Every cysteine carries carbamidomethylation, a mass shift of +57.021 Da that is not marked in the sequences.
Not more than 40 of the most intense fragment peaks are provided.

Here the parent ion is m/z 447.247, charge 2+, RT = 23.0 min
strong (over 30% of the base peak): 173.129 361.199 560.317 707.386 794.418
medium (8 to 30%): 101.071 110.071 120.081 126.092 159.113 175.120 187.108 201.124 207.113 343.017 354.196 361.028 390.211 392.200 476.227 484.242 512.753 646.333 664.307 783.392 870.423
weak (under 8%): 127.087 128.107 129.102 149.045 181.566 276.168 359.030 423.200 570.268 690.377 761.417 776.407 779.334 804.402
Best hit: VSFK(+42.01)NTR
P(correct): 0.99
Mods: acetylation on K4 | Monoisotopic mass: 892.4767 Da | Measured neutral mass: 892.479 Da
Marked peaks:
  175.120 y1
  276.168 y2
  390.211 y3
  560.317 y4
  707.386 y5
  354.196 y5^2
  794.418 y6
  187.108 b2
  776.407 y6-H2O
  159.113 a2
  120.081 imm(F)
  126.092 imm(K(ac)-NH3)

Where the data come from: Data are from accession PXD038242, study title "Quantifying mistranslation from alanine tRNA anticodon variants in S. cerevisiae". The origin of the sample is Saccharomyces cerevisiae. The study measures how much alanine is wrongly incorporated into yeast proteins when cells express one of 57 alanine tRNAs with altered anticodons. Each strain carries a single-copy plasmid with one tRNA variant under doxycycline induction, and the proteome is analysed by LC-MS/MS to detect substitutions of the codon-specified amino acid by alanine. Recorded for this sample: material: cells; medium: medium lacking leucine and uracil. Digestion protease: trypsin. The mass spectrometer used was Orbitrap Eclipse, with HCD as the fragmentation method.